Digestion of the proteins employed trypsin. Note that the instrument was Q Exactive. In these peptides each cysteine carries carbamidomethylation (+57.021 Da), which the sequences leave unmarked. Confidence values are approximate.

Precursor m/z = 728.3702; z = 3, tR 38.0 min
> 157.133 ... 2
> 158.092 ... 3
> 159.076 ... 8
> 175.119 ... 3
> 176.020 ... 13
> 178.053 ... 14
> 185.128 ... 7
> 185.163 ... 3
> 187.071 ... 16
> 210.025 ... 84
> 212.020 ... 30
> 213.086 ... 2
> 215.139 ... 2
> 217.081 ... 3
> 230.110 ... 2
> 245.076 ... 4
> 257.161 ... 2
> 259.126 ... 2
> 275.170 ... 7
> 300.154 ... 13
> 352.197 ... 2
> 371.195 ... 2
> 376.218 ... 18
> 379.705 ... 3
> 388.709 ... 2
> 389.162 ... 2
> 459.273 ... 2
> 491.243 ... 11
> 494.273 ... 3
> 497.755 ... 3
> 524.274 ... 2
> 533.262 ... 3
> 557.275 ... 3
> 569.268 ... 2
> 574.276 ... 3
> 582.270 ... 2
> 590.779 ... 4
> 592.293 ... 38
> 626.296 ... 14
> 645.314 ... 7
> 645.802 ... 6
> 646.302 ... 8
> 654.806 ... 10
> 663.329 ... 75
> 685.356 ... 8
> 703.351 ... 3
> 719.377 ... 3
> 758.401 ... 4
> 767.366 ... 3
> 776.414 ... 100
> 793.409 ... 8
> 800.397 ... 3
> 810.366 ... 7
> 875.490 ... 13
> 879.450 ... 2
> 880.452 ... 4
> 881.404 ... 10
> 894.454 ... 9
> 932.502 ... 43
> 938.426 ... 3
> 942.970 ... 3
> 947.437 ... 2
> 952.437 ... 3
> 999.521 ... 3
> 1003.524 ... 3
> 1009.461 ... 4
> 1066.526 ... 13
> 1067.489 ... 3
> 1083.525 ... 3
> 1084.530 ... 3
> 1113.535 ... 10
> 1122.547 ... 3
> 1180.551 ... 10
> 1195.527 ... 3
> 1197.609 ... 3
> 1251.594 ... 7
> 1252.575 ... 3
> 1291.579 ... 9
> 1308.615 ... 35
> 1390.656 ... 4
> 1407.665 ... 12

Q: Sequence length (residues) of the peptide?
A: 22 residues.

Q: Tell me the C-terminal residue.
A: Lysine, symbol K.

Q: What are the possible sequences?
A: GELAATHLTGDNAGVLATDTQK (prob. 0.99)

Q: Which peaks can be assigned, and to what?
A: int(LA-CO) = 157.133, a2 = 159.076, int(LA) = 185.128, b2 = 187.071, int(LT) = 215.139, int(TD) = 217.081, int(TQ) = 230.110, y2-H2O = 257.161, y2 = 275.170, b3 = 300.154, int(THL) = 352.197, b4 = 371.195, y3 = 376.218, y7-H2O++ = 379.705, y7++ = 388.709, int(ATDT) = 389.162, y4 = 491.243, y5-H2O = 574.276, b12-NH3++ = 582.270, b12++ = 590.779, y5 = 592.293, b13++ = 626.296, y13++ = 645.314, b14-H2O++ = 645.802, y6-NH3 = 646.302, b14++ = 654.806, y6 = 663.329, y7-H2O = 758.401, y7 = 776.414, b8 = 793.409, y8 = 875.490, b9 = 894.454, y9 = 932.502, y10 = 1003.524, b11 = 1066.526, b12 = 1180.551, b13 = 1251.594, b14-NH3 = 1291.579, b14 = 1308.615, y14 = 1390.656, b15 = 1407.665

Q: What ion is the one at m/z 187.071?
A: The ion b2 gives the peak at m/z 187.071; it corresponds to the first 2 residues (GE), charge 1+.

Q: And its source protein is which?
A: Uricase (RAM_09770, A0A9R0NTN8), residues 40 to 61.

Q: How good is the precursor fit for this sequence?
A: Theoretical m/z 728.3695; mass error +1.0 ppm.

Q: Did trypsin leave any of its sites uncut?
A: No.